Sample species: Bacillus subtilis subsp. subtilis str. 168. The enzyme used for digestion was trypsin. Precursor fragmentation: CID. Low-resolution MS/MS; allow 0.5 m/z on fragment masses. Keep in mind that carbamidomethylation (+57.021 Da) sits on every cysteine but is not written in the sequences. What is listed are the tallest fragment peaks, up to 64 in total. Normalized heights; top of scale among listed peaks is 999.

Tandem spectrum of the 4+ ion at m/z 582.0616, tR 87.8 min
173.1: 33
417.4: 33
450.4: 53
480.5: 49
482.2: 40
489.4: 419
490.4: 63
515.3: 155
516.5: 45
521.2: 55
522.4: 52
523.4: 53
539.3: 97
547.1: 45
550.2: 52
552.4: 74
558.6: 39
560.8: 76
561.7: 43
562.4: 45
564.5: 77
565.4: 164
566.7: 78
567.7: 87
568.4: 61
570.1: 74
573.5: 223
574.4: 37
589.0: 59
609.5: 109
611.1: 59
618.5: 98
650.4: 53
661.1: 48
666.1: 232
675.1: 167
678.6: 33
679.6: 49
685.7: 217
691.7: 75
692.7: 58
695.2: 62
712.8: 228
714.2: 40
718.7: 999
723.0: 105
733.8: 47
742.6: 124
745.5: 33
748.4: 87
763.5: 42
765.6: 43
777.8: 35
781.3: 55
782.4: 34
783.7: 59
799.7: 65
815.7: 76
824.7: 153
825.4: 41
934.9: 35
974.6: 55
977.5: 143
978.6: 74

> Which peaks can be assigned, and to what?
173.1 -> b2, 489.4 -> y9^2, 515.3 -> y5, 516.5 -> y5 isotope, 609.5 -> b11-H2O^2, 618.5 -> b11^2, 666.1 -> b12-H2O^2, 675.1 -> b12^2, 685.7 -> y18^3, 718.7 -> y19^3, 748.4 -> y7-NH3, 765.6 -> y7, 824.7 -> b15^2, 977.5 -> y9, 978.6 -> y9 isotope

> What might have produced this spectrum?
* TAVSFFRTTHSIPDSYGIVVK: 99%

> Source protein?
Ribonuclease J1 (rnjA, Q45493), residues 133 to 153.

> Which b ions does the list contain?
b2, b11, b12 and b15.

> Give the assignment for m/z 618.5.
m/z: 618.5 | Ion: b11^2 | Description: the first 11 residues (TAVSFFRTTHS), charge 2+

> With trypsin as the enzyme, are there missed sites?
Yes, 1; the enzyme did not cut after R7.